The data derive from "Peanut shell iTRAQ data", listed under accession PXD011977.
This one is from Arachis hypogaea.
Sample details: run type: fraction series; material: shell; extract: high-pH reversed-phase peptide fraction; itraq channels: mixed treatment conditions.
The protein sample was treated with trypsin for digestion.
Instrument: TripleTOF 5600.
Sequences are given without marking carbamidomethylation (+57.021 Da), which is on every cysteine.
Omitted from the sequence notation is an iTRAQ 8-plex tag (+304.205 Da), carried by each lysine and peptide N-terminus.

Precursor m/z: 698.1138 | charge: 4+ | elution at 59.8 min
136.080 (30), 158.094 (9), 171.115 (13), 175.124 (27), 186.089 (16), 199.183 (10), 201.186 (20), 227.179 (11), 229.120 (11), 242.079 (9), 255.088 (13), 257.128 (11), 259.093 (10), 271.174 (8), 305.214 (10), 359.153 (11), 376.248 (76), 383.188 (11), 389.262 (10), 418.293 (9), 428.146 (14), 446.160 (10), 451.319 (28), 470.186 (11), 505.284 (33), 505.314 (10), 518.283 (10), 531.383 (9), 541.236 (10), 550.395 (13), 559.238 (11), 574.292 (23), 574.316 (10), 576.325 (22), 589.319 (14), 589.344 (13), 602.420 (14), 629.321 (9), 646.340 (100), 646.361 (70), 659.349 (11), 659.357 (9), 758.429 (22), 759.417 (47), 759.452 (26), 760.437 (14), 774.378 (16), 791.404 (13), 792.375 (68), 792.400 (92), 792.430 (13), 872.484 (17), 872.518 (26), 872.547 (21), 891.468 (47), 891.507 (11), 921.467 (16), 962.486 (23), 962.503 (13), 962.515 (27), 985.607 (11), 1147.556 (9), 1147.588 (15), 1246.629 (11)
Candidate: AEATDVANAVLDGSDAILLGAETLR (90%)
Mass error: -17.9 ppm
Share of listed intensity explained: 37%
Neutral mass: 2788.426 Da
Stretches of unproven order: T4-D5, N8-A9, V10-A16, G20-A21, E22-R25
Labelled peaks: y4 = 518.283; y6 = 646.361; y8 = 872.518; y9 = 985.607; b1 = 376.248; b2 = 505.284; b3 = 576.325; b5 = 792.400; b6 = 891.468; b7 = 962.515; b9 = 1147.588; y1-NH3 = 158.094; y2-NH3 = 271.174; y6-NH3 = 629.321; b4-H2O = 659.357; b5-H2O = 774.378; int(GAET) = 359.153